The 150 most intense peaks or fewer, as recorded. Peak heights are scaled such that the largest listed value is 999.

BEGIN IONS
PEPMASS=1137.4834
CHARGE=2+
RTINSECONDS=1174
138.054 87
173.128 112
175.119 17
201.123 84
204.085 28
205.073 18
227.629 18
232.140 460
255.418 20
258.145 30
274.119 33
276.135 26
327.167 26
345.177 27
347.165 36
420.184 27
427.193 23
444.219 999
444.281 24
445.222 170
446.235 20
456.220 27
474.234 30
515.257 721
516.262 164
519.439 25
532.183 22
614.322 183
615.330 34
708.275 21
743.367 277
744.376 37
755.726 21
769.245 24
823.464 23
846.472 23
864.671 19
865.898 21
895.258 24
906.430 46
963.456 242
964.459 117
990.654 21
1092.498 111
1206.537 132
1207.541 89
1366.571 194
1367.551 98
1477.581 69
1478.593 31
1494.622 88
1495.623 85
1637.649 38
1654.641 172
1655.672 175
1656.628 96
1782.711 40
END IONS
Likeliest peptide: TVGSFQC[Carbamidomethyl]QC[Carbamidomethyl]NEGYEVAPDGR
Chance of being right: 99%
Modifications: carbamidomethylation on C7 and carbamidomethylation on C9 | Elemental formula: C93H140N28O35S2 | Explained intensity: 85% | Source protein: Fibrillin-1 (FBN1, P35555) | Position in protein: 1950-1969 | Organism: Homo sapiens | Specificity: one end was not made by the enzyme
Ions assigned: y4 = 444.219; y5 = 515.257; y2 = 232.140; y7 = 743.367; y9 = 963.456; y12 = 1366.571; y6 = 614.322; y14 = 1654.641; y4 M+1 = 445.222; y5 M+1 = 516.262; y11 = 1206.537; y9 M+1 = 964.459; a2 = 173.128; y10 = 1092.498; y11 M+1 = 1207.541; y13 = 1494.622; y13 M+1 = 1495.623; b2 = 201.123; y13-17 = 1477.581; y8 = 906.430; y15 = 1782.711; y14-17 = 1637.649; y7 M+1 = 744.376; y3 = 347.165; y6 M+1 = 615.330; y13-17 M+1 = 1478.593; b3 = 258.145; b5-18 = 474.234; internal GSFQ = 420.184; b4 = 345.177; internal FQ = 276.135; b4-18 = 327.167; y4-17 = 427.193; internal QC[Carbamidomethyl]NE = 532.183; y1 = 175.119

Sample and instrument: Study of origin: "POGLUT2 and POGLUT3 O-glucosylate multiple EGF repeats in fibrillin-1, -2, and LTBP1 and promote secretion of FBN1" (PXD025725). Taxon: Homo sapiens. Sample details: strain: HEK293T; material: recombinant protein purified from conditioned medium; genotype: POGLUT2 and POGLUT3 double knockout; protein: FBN1 C-terminal fragment. Proteolysis was carried out with trypsin. Fragment spectra were generated by HCD and measured on Q Exactive.